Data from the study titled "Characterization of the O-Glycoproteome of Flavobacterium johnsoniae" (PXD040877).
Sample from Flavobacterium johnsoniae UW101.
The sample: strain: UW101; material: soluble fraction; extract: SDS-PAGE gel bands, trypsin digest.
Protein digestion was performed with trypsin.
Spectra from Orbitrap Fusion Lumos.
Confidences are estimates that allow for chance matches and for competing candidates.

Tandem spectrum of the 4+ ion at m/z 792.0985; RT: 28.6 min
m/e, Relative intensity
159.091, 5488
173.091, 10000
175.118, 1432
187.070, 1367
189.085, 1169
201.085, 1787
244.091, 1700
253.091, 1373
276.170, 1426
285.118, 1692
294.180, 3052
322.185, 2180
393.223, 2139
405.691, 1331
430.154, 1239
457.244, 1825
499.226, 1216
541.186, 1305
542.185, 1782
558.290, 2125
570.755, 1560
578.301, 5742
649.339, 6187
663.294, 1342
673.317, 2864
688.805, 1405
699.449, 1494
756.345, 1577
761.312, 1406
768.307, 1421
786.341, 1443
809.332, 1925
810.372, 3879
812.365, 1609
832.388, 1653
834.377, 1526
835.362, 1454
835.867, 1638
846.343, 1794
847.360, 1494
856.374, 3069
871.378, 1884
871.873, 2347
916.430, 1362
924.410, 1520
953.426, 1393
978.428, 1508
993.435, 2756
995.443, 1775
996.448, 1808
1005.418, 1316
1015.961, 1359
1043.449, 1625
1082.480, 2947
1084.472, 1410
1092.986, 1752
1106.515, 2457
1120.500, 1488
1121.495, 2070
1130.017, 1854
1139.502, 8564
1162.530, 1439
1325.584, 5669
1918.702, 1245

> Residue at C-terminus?
Lysine, i.e. K.

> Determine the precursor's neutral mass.
3164.365 Da; that is (m/z − 1.00728) times 4.

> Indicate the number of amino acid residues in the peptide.
The peptide is 28 residues long.

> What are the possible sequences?
TAEGENELHVDREM(+15.99)NVWGSGGAHDTYFK
Probability: 99%

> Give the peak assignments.
159.091 = Imm-W, 173.091 = b2, 187.070 = int(EG), 201.085 = int(AE), 244.091 = int(EN), 253.091 = int(HD), 276.170 = y2-18, 294.180 = y2, 405.691 = y6(2+), 430.154 = int(EGEN), 457.244 = y3, 558.290 = y4, 663.294 = y12(2+), 673.317 = y5, 810.372 = y6, 812.365 = y21(3+), 871.378 = b15(2+), 871.873 = b15(2+) isotope, 978.428 = y9-17, 995.443 = y9, 996.448 = y9 isotope, 1005.418 = b17-17(2+), 1043.449 = y18(2+), 1082.480 = y10, 1084.472 = y19-17(2+), 1092.986 = y19(2+), 1121.495 = y11-18, 1139.502 = y11, 1325.584 = y12

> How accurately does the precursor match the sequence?
Theoretical m/z 792.1046; mass error -7.7 ppm.

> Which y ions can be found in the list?
y2, y3, y4, y5, y6, y9, y10, y11, y12, y18, y19 and y21.

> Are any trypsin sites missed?
The number of missed sites is 1: after R12.